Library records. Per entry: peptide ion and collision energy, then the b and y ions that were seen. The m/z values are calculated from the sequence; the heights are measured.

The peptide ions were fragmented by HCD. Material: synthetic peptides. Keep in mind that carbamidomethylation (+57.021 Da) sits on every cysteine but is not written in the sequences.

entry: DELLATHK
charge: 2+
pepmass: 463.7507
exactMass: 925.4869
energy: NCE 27
147.113 | 216 "y1"
245.077 | 1000 "b2"
284.172 | 109 "y2"
341.716 | 235 "y6++"
358.161 | 426 "b3"
385.219 | 118 "y3"
406.237 | 46 "y7++"
456.257 | 656 "y4"
471.245 | 71 "b4"
569.341 | 902 "y5"
682.425 | 690 "y6"
780.389 | 44 "b7"
END

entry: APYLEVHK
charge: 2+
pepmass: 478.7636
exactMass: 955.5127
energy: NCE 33
147.113 | 331 "y1"
169.097 | 383 "b2"
284.172 | 302 "y2"
313.187 | 17 "y5++"
332.160 | 79 "b3"
383.240 | 120 "y3"
394.719 | 57 "y6++"
443.245 | 1000 "y7++"
512.283 | 209 "y4"
574.287 | 27 "b5"
625.367 | 450 "y5"
673.356 | 41 "b6"
788.430 | 614 "y6"
810.414 | 27 "b7"
885.483 | 101 "y7"
END

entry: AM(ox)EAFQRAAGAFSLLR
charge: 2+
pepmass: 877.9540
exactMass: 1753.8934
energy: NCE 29
175.119 | 769 "y1"
219.080 | 79 "b2"
288.203 | 68 "y2"
348.122 | 106 "b3"
419.159 | 68 "b4"
488.319 | 66 "y4"
531.314 | 78 "y10++"
704.396 | 1000 "y13++"
763.446 | 151 "y7"
768.918 | 103 "y14++"
834.483 | 197 "y8"
905.520 | 219 "y9"
1120.520 | 72 "b11"
END

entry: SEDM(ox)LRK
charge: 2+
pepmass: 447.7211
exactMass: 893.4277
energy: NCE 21
147.113 | 226 "y1"
217.082 | 609 "b2"
282.170 | 134 "y4++"
303.214 | 83 "y2"
332.109 | 285 "b3"
339.684 | 963 "y5++"
374.668 | 84 "b6++"
404.205 | 228 "y6++"
416.298 | 108 "y3"
479.144 | 51 "b4"
563.333 | 298 "y4"
678.360 | 1000 "y5"
748.329 | 272 "b6"
END

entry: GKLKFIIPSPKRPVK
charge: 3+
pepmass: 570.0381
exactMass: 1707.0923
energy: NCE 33
147.113 | 62 "y1"
186.124 | 452 "b2"
246.181 | 5 "y2"
287.689 | 10 "b5++"
299.208 | 240 "b3"
314.219 | 4 "y5++"
343.234 | 41 "y3"
344.231 | 86 "b6++"
362.745 | 419 "y6++"
400.773 | 53 "b7++"
406.261 | 93 "y7++"
427.303 | 99 "b4"
449.300 | 33 "b8++"
454.787 | 555 "y8++"
492.816 | 18 "b9++"
499.335 | 54 "y4"
511.329 | 122 "y9++"
567.872 | 48 "y10++"
574.371 | 92 "b5"
627.430 | 63 "y5"
641.406 | 239 "y11++"
683.440 | 24 "b12++"
687.455 | 342 "b6"
705.453 | 222 "y12++"
724.483 | 476 "y6"
761.995 | 148 "y13++"
781.501 | 46 "b14++"
800.539 | 234 "b7"
811.515 | 186 "y7"
908.568 | 1000 "y8"
984.624 | 24 "b9"
1021.652 | 74 "y9"
1134.736 | 25 "y10"
1281.804 | 19 "y11"
END

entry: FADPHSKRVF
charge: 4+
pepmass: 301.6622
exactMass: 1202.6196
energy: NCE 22
166.086 | 81 "y1"
219.113 | 184 "b2"
290.836 | 1000 "y7+++"
318.695 | 63 "y5++"
334.140 | 219 "b3"
387.224 | 467 "y6++"
435.751 | 605 "y7++"
493.264 | 115 "y8++"
636.383 | 144 "y5"
END

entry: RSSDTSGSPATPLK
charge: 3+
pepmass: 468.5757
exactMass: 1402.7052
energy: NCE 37
147.113 | 507 "y1"
260.197 | 203 "y2"
313.697 | 371 "y6++"
331.172 | 128 "b3"
357.250 | 1000 "y3"
446.199 | 815 "b4"
458.297 | 294 "y4"
529.334 | 189 "y5"
547.247 | 287 "b5"
626.387 | 425 "y6"
634.279 | 181 "b6"
691.301 | 580 "b7"
770.441 | 37 "y8"
778.333 | 146 "b8"
END

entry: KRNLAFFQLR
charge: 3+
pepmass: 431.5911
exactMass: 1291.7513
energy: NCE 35
175.119 | 265 "y1"
200.127 | 20 "b3++"
256.669 | 73 "b4++"
282.169 | 36 "y4++"
285.203 | 22 "b2"
288.203 | 223 "y2"
292.187 | 77 "b5++"
355.703 | 8 "y5++"
365.722 | 46 "b6++"
416.262 | 587 "y3"
439.256 | 10 "b7++"
512.330 | 97 "b4"
563.330 | 1000 "y4"
582.835 | 28 "y9++"
583.367 | 297 "b5"
710.398 | 737 "y5"
730.436 | 144 "b6"
781.436 | 119 "y6"
877.504 | 16 "b7"
END

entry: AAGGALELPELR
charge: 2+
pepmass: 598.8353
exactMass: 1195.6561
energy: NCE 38
143.081 | 332 "b2"
175.119 | 1000 "y1"
200.103 | 171 "b3"
257.124 | 508 "b4"
288.203 | 582 "y2"
328.162 | 193 "b5"
514.298 | 936 "y4"
570.288 | 118 "b7"
627.382 | 827 "y5"
756.425 | 988 "y6"
869.509 | 740 "y7"
940.546 | 193 "y8"
997.568 | 240 "y9"
1054.589 | 478 "y10"
END

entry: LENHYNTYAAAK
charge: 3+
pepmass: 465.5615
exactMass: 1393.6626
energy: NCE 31
147.113 | 835 "y1"
218.150 | 394 "y2"
243.134 | 186 "b2"
289.187 | 328 "y3"
360.224 | 527 "y4"
519.754 | 1000 "y9++"
523.287 | 351 "y5"
576.775 | 446 "y10++"
641.297 | 450 "y11++"
738.378 | 240 "y7"
901.441 | 242 "y8"
END

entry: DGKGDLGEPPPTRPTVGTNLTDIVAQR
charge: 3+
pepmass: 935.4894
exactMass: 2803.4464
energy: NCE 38
173.056 | 21 "b2"
175.119 | 374 "y1"
301.151 | 115 "b3"
303.178 | 49 "y2"
351.201 | 15 "y6++"
358.172 | 261 "b4"
374.215 | 73 "y3"
473.199 | 243 "b5"
473.283 | 50 "y4"
586.283 | 52 "b6"
586.367 | 533 "y5"
643.305 | 32 "b7"
701.394 | 46 "y6"
709.357 | 10 "b14++"
772.347 | 81 "b8"
802.442 | 53 "y7"
820.958 | 14 "y15++"
837.926 | 92 "b17++"
871.481 | 9 "y16++"
915.526 | 26 "y8"
920.008 | 64 "y17++"
968.534 | 154 "y18++"
1017.061 | 1000 "y19++"
1029.569 | 20 "y9"
1081.582 | 23 "y20++"
1110.093 | 135 "y21++"
1130.616 | 16 "y10"
1166.635 | 83 "y22++"
1187.638 | 64 "y11"
1224.148 | 24 "y23++"
1252.659 | 106 "y24++"
1286.706 | 26 "y12"
1484.807 | 125 "y14"
1518.755 | 20 "b15"
1674.845 | 20 "b17"
END

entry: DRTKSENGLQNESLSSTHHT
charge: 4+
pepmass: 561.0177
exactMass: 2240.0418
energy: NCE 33
120.066 | 408 "y1"
129.066 | 43 "y2++"
257.124 | 252 "y2"
335.151 | 110 "y6++"
391.693 | 67 "y7++"
394.183 | 121 "y3"
435.209 | 56 "y8++"
444.712 | 62 "b8++"
458.220 | 88 "b12+++"
495.231 | 75 "y4"
501.254 | 392 "b9++"
565.283 | 549 "b10++"
582.263 | 321 "y5"
588.310 | 67 "b5"
622.305 | 566 "b11++"
669.295 | 1000 "y6"
686.826 | 200 "b12++"
730.342 | 241 "b13++"
782.379 | 344 "y7"
869.411 | 298 "y8"
END